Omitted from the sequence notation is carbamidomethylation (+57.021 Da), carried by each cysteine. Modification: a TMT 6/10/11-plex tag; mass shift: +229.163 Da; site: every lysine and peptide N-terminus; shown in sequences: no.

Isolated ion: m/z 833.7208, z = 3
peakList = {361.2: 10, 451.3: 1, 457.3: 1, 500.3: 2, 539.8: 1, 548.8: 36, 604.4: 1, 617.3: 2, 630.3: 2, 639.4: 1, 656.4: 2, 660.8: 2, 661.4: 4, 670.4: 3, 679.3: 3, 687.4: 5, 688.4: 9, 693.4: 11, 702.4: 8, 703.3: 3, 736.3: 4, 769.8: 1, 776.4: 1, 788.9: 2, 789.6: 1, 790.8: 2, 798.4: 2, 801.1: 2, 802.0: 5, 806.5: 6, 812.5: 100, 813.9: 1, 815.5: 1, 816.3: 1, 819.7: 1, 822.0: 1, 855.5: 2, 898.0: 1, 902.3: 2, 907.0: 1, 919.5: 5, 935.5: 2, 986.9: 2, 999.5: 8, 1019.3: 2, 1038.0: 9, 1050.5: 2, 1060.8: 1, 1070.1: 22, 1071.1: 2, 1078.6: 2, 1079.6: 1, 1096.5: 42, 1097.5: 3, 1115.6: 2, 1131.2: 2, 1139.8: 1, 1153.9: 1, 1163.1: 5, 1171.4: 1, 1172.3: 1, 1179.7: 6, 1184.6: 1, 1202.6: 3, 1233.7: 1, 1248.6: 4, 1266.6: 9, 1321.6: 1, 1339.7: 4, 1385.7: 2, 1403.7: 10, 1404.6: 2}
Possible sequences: {"GGLM[Oxidation]VSEMESHPPSQGPGDGER": "99%"}
Modifications: oxidation on M4; Theoretical neutral mass: 2498.1369 Da; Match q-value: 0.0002; Protein: Pre-mRNA-processing factor 40 homolog A (PRPF40A, O75400); Residues: 10-31; Protein's organism: Homo sapiens; Stretches of unproven order: G1-E7, M8-E9, S14-Q15, P17-D19, G20-E21
Annotation: [(1096.5, "y11"), (548.8, "y11^2"), (1070.1, "b19^2"), (693.4, "b11-H2O^2"), (1403.7, "b11"), (361.2, "y3"), (1266.6, "b10"), (702.4, "b11^2"), (999.5, "y10"), (1179.7, "b9"), (687.4, "y7"), (919.5, "b7"), (1163.1, "b21^2"), (1248.6, "b10-H2O"), (670.4, "y7-NH3"), (1097.5, "y11 13C"), (1385.7, "b11-H2O"), (902.3, "y9"), (617.3, "y12^2"), (660.8, "y13^2"), (630.3, "y6"), (500.3, "y10^2"), (1404.6, "b11 13C")]

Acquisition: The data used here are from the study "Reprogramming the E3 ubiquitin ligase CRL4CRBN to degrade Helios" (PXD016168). Sample source (organism): Homo sapiens. The sample: run type: fraction series; strain: Jurkat; material: cells; health: T-cell acute lymphoblastic leukemia cell line; time: 4 hours; tmt channels: vehicle (DMSO) x3, ALV1 1 µM, ALV2 1 µM; fraction: 24. Enzymatic digestion was performed using trypsin. Fragment spectra were generated by CID and measured on Orbitrap Fusion Lumos. Fragments were measured at unit resolution, so match them within 0.5 m/z.